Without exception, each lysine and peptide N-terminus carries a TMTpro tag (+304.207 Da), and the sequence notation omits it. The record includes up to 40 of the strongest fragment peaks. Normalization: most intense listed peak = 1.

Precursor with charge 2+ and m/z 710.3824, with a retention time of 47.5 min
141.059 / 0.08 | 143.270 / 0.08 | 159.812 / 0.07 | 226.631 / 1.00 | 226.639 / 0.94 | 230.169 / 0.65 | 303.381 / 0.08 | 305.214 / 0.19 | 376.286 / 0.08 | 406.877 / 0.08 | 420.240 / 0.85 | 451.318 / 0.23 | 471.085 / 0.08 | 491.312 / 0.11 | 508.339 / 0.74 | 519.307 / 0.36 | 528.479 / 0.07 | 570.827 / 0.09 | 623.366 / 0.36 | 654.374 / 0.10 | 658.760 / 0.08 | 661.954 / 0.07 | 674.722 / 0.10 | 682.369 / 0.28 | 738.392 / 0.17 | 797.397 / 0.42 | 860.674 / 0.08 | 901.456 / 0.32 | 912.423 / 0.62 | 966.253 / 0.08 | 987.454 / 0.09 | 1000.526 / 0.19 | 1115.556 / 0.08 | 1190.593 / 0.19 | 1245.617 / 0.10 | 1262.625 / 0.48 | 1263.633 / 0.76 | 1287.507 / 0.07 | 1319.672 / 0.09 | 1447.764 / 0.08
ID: DVYDDGK
How sure: secure, 99%
PTMs: only the fixed ones | Theoretical neutral mass: 1418.7539 Da | Error: -2.5 ppm | Intensity explained: 47% | Measured neutral mass: 1418.750 Da
Fragment matches:
141.059 / 0.08 unassigned | 143.270 / 0.08 unassigned | 159.812 / 0.07 unassigned | 226.631 / 1.00 unassigned | 226.639 / 0.94 unassigned | 230.169 / 0.65 unassigned | 303.381 / 0.08 unassigned | 305.214 / 0.19 cleaved tag | 376.286 / 0.08 unassigned | 406.877 / 0.08 unassigned | 420.240 / 0.85 b1 | 451.318 / 0.23 y1 | 471.085 / 0.08 unassigned | 491.312 / 0.11 a2 | 508.339 / 0.74 y2 | 519.307 / 0.36 b2 | 528.479 / 0.07 unassigned | 570.827 / 0.09 unassigned | 623.366 / 0.36 y3 | 654.374 / 0.10 a3 | 658.760 / 0.08 unassigned | 661.954 / 0.07 unassigned | 674.722 / 0.10 unassigned | 682.369 / 0.28 b3 | 738.392 / 0.17 y4 | 797.397 / 0.42 b4 | 860.674 / 0.08 unassigned | 901.456 / 0.32 y5 | 912.423 / 0.62 b5 | 966.253 / 0.08 unassigned | 987.454 / 0.09 unassigned | 1000.526 / 0.19 y6 | 1115.556 / 0.08 unassigned | 1190.593 / 0.19 unassigned | 1245.617 / 0.10 unassigned | 1262.625 / 0.48 unassigned | 1263.633 / 0.76 unassigned | 1287.507 / 0.07 unassigned | 1319.672 / 0.09 unassigned | 1447.764 / 0.08 unassigned

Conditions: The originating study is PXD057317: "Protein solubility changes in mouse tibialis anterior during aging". Sample source (organism): Mus musculus. Recorded for this sample: material: tibialis anterior muscle; fraction: 42. enzyme=trypsin. Setup: Orbitrap Exploris 480, HCD.